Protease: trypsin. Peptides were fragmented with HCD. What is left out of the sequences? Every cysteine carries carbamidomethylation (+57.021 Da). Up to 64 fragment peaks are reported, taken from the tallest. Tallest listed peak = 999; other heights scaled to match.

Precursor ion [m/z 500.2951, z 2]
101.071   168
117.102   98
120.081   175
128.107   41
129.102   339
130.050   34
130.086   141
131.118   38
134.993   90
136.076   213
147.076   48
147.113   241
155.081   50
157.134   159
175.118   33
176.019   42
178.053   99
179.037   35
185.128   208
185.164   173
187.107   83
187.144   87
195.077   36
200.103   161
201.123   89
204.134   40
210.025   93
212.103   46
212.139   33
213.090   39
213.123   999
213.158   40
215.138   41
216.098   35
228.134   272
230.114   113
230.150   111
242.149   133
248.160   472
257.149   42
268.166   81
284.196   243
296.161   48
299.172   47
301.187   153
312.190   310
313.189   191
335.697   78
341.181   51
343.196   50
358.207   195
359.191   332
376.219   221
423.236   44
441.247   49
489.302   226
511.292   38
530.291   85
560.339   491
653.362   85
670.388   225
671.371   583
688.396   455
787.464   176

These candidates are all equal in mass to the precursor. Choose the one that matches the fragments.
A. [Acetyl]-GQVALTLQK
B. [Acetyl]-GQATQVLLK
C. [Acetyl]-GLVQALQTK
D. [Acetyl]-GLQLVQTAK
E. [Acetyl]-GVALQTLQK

Choose C, [Acetyl]-GLVQALQTK. Matching the b and y ions to the spectrum gives 3 for A, 1 for B, 10 for C, 4 for D and 3 for E.

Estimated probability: 99%
Fragment matches: y1 147.113, y2 248.160, y3 376.219, y4 489.302, y5 560.339, y6 688.396, y7 787.464, b2 213.123, b3 312.190, b5 511.292, y1-H2O 129.102, y1-NH3 130.086, y2-H2O 230.150, y3-H2O 358.207, y3-NH3 359.191, y6-H2O 670.388, y6-NH3 671.371, y6-H2O(2+) 335.697, a2 185.128, a3 284.196, internal-LV-CO 185.164, internal-QA 200.103, internal-QT-H2O 212.103, internal-LV 213.158, internal-VQ 228.134, internal-QT 230.114, internal-LQ 242.149, internal-VQA 299.172, internal-QAL 313.189, internal-LQT 343.196, internal-QALQ 441.247, immonium Q 101.071